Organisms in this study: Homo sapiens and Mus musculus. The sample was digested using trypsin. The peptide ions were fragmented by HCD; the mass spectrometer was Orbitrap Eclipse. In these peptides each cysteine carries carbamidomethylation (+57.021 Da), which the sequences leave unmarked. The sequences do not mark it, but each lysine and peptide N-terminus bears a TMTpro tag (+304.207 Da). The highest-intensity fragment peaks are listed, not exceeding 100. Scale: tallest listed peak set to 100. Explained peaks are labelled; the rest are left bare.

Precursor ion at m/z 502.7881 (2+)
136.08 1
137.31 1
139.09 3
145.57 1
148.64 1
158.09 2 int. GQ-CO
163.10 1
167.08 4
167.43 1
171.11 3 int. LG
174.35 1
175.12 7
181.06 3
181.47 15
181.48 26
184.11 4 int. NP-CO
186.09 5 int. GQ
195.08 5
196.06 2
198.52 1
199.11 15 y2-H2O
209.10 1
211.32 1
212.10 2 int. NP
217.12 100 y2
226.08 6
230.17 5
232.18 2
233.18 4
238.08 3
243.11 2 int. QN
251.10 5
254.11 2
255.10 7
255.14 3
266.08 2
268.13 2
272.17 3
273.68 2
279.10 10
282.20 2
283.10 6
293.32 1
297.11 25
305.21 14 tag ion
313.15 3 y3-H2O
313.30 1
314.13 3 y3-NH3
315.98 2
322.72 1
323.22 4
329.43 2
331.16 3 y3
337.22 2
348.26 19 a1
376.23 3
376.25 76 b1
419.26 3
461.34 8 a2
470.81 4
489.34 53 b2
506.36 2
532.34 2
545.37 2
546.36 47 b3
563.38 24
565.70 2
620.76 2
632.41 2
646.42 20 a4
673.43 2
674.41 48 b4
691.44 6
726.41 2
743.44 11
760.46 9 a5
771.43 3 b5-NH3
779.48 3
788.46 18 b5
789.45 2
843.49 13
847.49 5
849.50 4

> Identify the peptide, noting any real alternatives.
ALGQNPT (prob. 0.90)

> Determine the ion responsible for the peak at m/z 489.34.
The peak at m/z 489.34 belongs to b2, i.e. the first 2 residues (AL), charge 1+.

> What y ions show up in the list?
y2 and y3.